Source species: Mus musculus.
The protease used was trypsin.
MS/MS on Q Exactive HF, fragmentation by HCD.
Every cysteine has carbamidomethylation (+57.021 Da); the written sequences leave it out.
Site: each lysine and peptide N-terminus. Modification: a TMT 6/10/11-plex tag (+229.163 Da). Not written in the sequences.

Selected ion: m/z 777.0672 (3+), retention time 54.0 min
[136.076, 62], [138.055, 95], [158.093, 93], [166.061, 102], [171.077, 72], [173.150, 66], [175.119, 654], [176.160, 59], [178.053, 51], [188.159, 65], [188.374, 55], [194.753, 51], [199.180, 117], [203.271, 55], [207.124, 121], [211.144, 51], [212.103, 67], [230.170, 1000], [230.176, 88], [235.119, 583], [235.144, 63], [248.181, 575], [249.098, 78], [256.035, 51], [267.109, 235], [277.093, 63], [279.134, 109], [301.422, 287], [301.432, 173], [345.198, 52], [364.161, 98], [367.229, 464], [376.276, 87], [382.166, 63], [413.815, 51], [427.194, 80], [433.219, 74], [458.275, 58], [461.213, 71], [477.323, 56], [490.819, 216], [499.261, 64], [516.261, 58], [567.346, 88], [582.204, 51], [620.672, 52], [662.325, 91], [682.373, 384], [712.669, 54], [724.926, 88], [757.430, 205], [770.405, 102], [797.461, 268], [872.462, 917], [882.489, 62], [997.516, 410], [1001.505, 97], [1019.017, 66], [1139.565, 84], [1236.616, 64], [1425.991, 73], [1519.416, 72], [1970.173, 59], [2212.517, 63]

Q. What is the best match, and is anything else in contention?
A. HLSDSLDPPHEPLFAGPDR (0.99)

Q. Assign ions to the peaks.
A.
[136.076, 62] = ?, [138.055, 95] = ?, [158.093, 93] = y1-NH3, [166.061, 102] = ?, [171.077, 72] = ?, [173.150, 66] = ?, [175.119, 654] = y1, [176.160, 59] = ?, [178.053, 51] = ?, [188.159, 65] = ?, [188.374, 55] = ?, [194.753, 51] = ?, [199.180, 117] = ?, [203.271, 55] = ?, [207.124, 121] = ?, [211.144, 51] = ?, [212.103, 67] = ?, [230.170, 1000] = intact tag, [230.176, 88] = ?, [235.119, 583] = ?, [235.144, 63] = ?, [248.181, 575] = ?, [249.098, 78] = ?, [256.035, 51] = ?, [267.109, 235] = ?, [277.093, 63] = ?, [279.134, 109] = ?, [301.422, 287] = ?, [301.432, 173] = ?, [345.198, 52] = ?, [364.161, 98] = int. PHE, [367.229, 464] = b1, [376.276, 87] = ?, [382.166, 63] = ?, [413.815, 51] = ?, [427.194, 80] = y4-NH3, [433.219, 74] = ?, [458.275, 58] = ?, [461.213, 71] = int. PPHE, [477.323, 56] = ?, [490.819, 216] = ?, [499.261, 64] = b7(2+), [516.261, 58] = ?, [567.346, 88] = b3, [582.204, 51] = ?, [620.672, 52] = ?, [662.325, 91] = y6, [682.373, 384] = b4, [712.669, 54] = ?, [724.926, 88] = ?, [757.430, 205] = ?, [770.405, 102] = ?, [797.461, 268] = ?, [872.462, 917] = y8, [882.489, 62] = b6, [997.516, 410] = b7, [1001.505, 97] = y9, [1019.017, 66] = ?, [1139.565, 84] = ?, [1236.616, 64] = ?, [1425.991, 73] = ?, [1519.416, 72] = ?, [1970.173, 59] = ?, [2212.517, 63] = ?

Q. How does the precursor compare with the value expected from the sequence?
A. The calculated value is m/z 777.0640, and the resulting error is +4.1 ppm.

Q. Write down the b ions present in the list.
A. b1, b3, b4, b6 and b7.

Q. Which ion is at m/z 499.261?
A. For m/z 499.261, the assignment is b7(2+): the first 7 residues (HLSDSLD), charge 2+.